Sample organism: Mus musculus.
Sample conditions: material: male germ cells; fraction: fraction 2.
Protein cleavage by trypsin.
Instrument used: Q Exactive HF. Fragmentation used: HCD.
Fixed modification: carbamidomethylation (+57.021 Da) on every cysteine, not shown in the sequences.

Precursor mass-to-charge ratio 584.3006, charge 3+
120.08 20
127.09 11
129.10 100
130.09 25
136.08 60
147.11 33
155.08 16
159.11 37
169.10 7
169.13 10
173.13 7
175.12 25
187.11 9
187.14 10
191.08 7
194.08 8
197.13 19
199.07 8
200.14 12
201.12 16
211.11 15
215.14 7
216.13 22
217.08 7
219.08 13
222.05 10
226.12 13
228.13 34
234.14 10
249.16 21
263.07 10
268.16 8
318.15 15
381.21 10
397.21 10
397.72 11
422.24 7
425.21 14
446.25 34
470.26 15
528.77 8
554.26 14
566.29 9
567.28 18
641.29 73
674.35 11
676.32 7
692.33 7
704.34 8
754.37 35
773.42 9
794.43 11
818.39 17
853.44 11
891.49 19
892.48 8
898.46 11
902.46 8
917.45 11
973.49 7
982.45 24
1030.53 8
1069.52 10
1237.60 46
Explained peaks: 136.08: immonium Y, 175.12: y1, 200.14: a2, 211.11: b2-NH3, 228.13: b2, 425.21: y3, 554.26: y4, 641.29: y5, 754.37: y6, 853.44: y7, 898.46: b9, 1069.52: y9, 1237.60: y11
Candidate sequences:
- VQASKPASEVISEYSR (high, 99%)
Modifications: none | Theoretical neutral mass: 1749.8897 Da | Backbone bonds with an ion: 9 of 15 | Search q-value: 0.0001 | Source protein: Vesicle transport protein USE1 (Use1, Q9CQ56) | Residues: 59-74 | Residues the ladder does not order: V1-Q2, A3-K5, P6-A7, S8-E9, Y14-S15